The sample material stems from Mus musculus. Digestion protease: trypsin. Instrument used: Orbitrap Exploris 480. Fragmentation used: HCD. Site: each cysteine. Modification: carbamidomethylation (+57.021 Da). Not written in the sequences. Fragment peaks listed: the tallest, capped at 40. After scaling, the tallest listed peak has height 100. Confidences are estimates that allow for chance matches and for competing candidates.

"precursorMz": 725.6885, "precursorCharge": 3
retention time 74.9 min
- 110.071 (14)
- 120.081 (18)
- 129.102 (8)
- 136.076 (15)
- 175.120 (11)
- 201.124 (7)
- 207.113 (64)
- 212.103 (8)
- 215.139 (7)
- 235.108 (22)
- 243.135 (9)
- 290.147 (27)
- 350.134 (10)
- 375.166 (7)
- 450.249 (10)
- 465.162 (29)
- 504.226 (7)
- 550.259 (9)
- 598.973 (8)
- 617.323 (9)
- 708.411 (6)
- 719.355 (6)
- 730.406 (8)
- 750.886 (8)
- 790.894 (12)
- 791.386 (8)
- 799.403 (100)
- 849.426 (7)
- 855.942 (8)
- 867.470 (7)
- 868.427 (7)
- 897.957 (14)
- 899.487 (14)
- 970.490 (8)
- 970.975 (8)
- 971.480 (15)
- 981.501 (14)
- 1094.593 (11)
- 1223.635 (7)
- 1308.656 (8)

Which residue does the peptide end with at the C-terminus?
R = arginine.

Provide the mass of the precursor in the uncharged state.
M = (m/z − 1.00728) × 3 = 2174.044 Da.

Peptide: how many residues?
It has 18 residues.

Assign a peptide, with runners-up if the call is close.
SFDDIPNYELNHLIVDDR
How sure: probable
Runners-up: none

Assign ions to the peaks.
110.071 = immonium H | 120.081 = immonium F | 136.076 = immonium Y | 175.120 = y1 | 207.113 = a2 | 212.103 = internal PN | 215.139 = internal EL-CO | 235.108 = b2 | 243.135 = internal EL | 290.147 = y2 | 350.134 = b3 | 375.166 = internal PNY | 465.162 = b4 | 617.323 = y5 | 730.406 = y6 | 750.886 = y12^2 | 790.894 = y13-NH3^2 | 799.403 = y13^2 | 855.942 = y14^2 | 867.470 = y7 | 970.975 = y16^2 | 971.480 = y16^2+i | 981.501 = y8 | 1094.593 = y9 | 1223.635 = y10

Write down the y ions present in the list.
y1, y2, y5, y6, y7, y8, y9, y10, y12, y13, y14 and y16.

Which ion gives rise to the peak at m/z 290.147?
That's y2 at m/z 290.147, in other words the last 2 residues (DR), charge 1+.

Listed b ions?
b2, b3 and b4.